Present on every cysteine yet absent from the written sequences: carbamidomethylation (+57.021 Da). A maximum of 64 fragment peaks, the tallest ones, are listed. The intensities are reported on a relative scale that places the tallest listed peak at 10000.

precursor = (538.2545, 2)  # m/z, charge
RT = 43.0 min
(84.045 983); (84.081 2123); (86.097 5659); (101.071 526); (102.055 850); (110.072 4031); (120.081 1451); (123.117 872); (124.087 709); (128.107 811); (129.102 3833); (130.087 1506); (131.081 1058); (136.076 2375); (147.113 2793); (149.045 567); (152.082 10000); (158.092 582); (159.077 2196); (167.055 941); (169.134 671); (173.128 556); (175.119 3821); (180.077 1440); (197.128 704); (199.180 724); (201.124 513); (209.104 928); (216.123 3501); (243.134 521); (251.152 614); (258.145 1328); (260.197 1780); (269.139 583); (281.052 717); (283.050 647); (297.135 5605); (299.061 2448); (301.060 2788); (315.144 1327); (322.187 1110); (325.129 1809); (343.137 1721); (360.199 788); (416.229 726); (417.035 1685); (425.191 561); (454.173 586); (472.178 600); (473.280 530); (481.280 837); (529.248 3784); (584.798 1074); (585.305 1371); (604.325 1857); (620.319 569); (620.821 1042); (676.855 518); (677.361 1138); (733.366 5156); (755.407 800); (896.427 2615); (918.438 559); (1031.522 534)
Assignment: (+42.01)-HYEMLANR
Confidence in the match: fairly confident, 85%
Modifications: acetylation on the N-terminus
Elemental formula: C46H70N14O14S
Calculated mass: 1074.4917 Da
Precursor error: +2.6 ppm
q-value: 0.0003
Protein: Protein transport protein Sec23B (Sec23b, Q9D662)
Position in protein: 332-339
Order not fixed by the main ion series: A6-N7
Peak identities:
| m/z | ion |
|---|---|
| 152.082 | a1 |
| 86.097 | immonium L/I |
| 733.366 | y6 |
| 110.072 | immonium H |
| 175.119 | y1 |
| 529.248 | p-H2O++ |
| 896.427 | y7 |
| 136.076 | immonium Y |
| 604.325 | y5 |
| 325.129 | b2-H2O |
| 343.137 | b2 |
| 180.077 | b1 |
| 315.144 | a2 |
| 84.045 | immonium E-H2O |
| 102.055 | immonium E |
| 360.199 | y3 |
| 472.178 | b3 |
| 454.173 | b3-H2O |
| 158.092 | y1-NH3 |
| 473.280 | y4 |

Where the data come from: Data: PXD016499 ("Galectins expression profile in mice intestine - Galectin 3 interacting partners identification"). Species sampled: Mus musculus. The protease here was trypsin. The peptide ions were fragmented by HCD.